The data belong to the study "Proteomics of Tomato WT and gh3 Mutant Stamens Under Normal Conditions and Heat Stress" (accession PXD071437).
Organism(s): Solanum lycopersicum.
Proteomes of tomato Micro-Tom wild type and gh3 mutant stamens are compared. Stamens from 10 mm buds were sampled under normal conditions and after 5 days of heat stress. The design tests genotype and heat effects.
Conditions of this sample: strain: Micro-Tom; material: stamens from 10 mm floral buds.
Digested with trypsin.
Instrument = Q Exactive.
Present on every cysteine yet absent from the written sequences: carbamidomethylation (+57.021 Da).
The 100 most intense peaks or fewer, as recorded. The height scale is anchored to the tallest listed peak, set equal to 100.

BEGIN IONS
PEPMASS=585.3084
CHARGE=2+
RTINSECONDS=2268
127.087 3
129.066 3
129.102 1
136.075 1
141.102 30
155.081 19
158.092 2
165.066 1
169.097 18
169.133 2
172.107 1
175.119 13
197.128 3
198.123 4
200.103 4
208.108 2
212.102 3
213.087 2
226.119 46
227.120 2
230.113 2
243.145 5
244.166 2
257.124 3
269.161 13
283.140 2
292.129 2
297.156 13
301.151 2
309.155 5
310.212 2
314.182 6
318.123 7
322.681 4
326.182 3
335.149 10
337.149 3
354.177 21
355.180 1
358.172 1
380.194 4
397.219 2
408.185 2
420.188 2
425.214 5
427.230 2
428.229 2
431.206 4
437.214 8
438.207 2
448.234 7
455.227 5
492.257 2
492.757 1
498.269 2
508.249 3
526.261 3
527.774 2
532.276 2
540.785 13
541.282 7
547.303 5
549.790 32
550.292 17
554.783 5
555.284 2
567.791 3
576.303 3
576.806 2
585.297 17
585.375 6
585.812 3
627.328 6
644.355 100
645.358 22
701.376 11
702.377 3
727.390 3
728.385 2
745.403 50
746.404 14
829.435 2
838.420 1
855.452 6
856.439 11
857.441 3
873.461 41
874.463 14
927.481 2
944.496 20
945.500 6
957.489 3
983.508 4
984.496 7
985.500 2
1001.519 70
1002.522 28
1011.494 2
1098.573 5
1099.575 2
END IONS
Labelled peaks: [(127.087, "internal PG-CO"), (129.066, "internal GA"), (141.102, "a2"), (155.081, "internal PG"), (158.092, "y1-NH3"), (169.097, "b2"), (169.133, "internal PV-CO"), (172.107, "internal AQ-CO"), (175.119, "y1"), (197.128, "internal PV"), (198.123, "a3"), (200.103, "internal AQ"), (208.108, "b3-H2O"), (212.102, "internal QT-H2O"), (226.119, "b3"), (227.120, "b3 13C"), (230.113, "internal QT"), (257.124, "internal GAQ"), (269.161, "a4"), (283.140, "internal AQT-H2O"), (297.156, "b4"), (301.151, "internal AQT"), (310.212, "internal PVI"), (318.123, "y2-NH3"), (322.681, "y5 2+"), (335.149, "y2"), (354.177, "internal PGAQ"), (355.180, "internal PGAQ 13C"), (358.172, "internal GAQT"), (397.219, "a5"), (408.185, "b5-NH3"), (425.214, "b5"), (428.229, "y7-H2O 2+"), (431.206, "y3-NH3"), (448.234, "y3"), (455.227, "internal PGAQT"), (492.257, "y9-H2O 2+"), (492.757, "y9-H2O 2+ 13C"), (498.269, "a6"), (508.249, "b6-H2O"), (526.261, "b6"), (540.785, "y10-H2O 2+"), (541.282, "y10-H2O 2+ 13C"), (547.303, "y4"), (549.790, "y10 2+"), (550.292, "y10 2+ 13C"), (576.303, "parent-H2O 2+"), (576.806, "parent-H2O 2+ 13C"), (627.328, "y5-NH3"), (644.355, "y5"), (645.358, "y5 13C"), (727.390, "y6-H2O"), (745.403, "y6"), (746.404, "y6 13C"), (855.452, "y7-H2O"), (856.439, "y7-NH3"), (857.441, "y7-NH3 13C"), (873.461, "y7"), (874.463, "y7 13C"), (944.496, "y8"), (945.500, "y8 13C"), (983.508, "y9-H2O"), (984.496, "y9-NH3"), (985.500, "y9-NH3 13C"), (1001.519, "y9"), (1002.522, "y9 13C"), (1098.573, "y10"), (1099.575, "y10 13C")]
Assignment: APGAQTPVICR - 99%
PTMs: only the fixed ones; Formula: C49H84N16O15S; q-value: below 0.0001; Observed mass: 1168.602 Da; Order taken from the database: none